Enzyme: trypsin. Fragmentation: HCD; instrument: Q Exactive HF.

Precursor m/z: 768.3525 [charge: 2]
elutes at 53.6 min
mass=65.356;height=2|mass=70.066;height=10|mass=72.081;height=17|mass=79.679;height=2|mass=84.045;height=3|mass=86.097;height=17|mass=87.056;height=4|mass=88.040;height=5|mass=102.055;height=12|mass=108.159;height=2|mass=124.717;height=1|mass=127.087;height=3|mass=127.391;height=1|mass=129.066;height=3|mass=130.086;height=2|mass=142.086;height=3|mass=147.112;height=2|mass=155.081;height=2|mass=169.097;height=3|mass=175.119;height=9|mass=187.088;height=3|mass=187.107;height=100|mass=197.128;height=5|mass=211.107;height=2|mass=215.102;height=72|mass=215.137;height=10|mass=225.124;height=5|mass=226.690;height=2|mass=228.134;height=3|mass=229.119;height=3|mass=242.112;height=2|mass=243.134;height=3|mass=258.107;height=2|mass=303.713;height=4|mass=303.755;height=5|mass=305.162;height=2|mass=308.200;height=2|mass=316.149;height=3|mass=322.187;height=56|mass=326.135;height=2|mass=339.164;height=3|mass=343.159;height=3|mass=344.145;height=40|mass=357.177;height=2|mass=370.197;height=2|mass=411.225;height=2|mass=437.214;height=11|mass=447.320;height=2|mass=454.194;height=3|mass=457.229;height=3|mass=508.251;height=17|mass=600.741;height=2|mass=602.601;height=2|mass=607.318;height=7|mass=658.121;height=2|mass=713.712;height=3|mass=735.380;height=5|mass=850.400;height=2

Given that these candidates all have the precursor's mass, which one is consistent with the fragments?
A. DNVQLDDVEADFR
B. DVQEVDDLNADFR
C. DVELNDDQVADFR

Answer: C
The b and y ion matches total 4 for A, 8 for B and 10 for C.

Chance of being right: 99%
Fragment ions:
mz,ion
175.119,y1 +R
322.187,y2 +F
437.214,y3 +D
508.251,y4 +A
607.318,y5 +V
735.380,y6 +Q
850.400,y7 +D
215.102,b2 +DV
344.145,b3 +E
457.229,b4 +L
305.162,y2-NH3
326.135,b3-H2O
88.040,a1
187.107,a2
316.149,a3
211.107,int VE-H2O
215.137,int EL-CO
225.124,int EL-H2O
228.134,int LN
229.119,int VE
243.134,int EL
339.164,int ELN-H2O
343.159,int LND
357.177,int ELN
72.081,imm V
84.045,imm E-H2O
86.097,imm L/I
87.056,imm N
102.055,imm E